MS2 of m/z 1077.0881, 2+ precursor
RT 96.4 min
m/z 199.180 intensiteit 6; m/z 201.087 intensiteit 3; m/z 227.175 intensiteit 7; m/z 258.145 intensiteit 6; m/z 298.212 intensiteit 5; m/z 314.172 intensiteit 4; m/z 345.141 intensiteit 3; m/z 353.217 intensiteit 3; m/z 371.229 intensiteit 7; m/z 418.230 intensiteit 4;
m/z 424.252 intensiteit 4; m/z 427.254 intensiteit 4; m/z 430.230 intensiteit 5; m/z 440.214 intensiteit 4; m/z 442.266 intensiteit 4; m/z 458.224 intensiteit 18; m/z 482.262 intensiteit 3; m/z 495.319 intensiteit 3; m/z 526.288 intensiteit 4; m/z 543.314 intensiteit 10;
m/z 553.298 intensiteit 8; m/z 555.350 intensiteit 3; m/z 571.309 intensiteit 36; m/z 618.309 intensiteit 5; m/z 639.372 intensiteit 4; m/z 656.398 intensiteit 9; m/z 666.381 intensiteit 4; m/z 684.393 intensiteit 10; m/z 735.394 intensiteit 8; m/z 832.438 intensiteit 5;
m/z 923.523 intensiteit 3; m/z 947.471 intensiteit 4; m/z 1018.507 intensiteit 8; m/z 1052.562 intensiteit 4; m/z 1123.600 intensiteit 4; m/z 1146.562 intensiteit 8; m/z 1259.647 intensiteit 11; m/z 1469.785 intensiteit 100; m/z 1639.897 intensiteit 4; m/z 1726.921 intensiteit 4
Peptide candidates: {"IIAESGIPIIQADTLAEAAEK": "near certain"}
PTMs: none
Theoretical neutral mass: 2152.1627 Da
Matched intensity: 79%
Measured neutral mass: 2152.162 Da
Stretches of unproven order: P8-I9, T14-L15, A16-E17, A18-K21
Ion assignments: y14 1469.785, b6 571.309, y12 1259.647, b7 684.393, a6 543.314, a7 656.398, y11 1146.562, y14^2 735.394, b6-H2O 553.298, y10 1018.507, b2 227.175, y2-H2O 258.145, a2 199.180, y6 618.309, y8 832.438, b3 298.212, y16 1639.897, y17 1726.921, int IAE 314.172, y9 947.471, b4 427.254, b7-H2O 666.381, y4 418.230, int AESG 345.141, int AE 201.087

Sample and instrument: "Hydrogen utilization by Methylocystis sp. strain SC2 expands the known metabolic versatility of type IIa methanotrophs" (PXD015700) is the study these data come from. Species of origin: Methylocystis hydrogenophila. Sample details: strain: SC2; material: cells. The enzyme used for digestion was trypsin. Acquisition instrument: Q Exactive.